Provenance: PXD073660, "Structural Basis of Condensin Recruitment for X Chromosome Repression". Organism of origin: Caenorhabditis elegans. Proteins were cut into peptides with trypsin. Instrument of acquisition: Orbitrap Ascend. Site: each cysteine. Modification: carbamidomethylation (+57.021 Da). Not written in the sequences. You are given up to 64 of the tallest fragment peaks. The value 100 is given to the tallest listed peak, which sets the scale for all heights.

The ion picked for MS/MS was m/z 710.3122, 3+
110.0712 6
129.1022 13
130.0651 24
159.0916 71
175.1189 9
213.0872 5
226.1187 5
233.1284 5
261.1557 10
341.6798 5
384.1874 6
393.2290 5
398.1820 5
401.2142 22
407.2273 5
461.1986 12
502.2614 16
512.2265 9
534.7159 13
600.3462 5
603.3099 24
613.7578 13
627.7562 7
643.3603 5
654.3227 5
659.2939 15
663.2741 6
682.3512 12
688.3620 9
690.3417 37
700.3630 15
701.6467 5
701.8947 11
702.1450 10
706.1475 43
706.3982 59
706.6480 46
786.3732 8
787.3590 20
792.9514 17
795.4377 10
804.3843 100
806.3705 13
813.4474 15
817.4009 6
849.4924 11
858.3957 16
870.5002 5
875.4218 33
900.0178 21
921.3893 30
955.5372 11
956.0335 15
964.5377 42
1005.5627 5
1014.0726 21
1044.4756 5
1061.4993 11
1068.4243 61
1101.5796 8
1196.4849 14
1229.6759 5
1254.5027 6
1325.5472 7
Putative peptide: [Delta:H(2)C(2)]-SFHNFFDM[Oxidation]WANSTTPER 40%
Neutral mass: 2127.915 Da
Assigned peaks: 804.3843 -> y7+, 159.0916 -> imm(W), 1068.4243 -> b8+, 690.3417 -> y6+, 875.4218 -> y8+, 921.3893 -> b7+, 603.3099 -> y5+, 401.2142 -> y3+, 787.3590 -> y7-NH3+, 502.2614 -> y4+, 858.3957 -> y8-NH3+, 659.2939 -> b5+, 534.7159 -> b8++, 461.1986 -> b7++, 1061.4993 -> y9+, 175.1189 -> y1+, 512.2265 -> b4+, 786.3732 -> y7-H2O+, 627.7562 -> b9++, 1325.5472 -> b10+, 1254.5027 -> b9+, 384.1874 -> y3-NH3+, 663.2741 -> b10++, 110.0712 -> imm(H), 398.1820 -> b3+, 233.1284 -> a2+, 1044.4756 -> y9-NH3+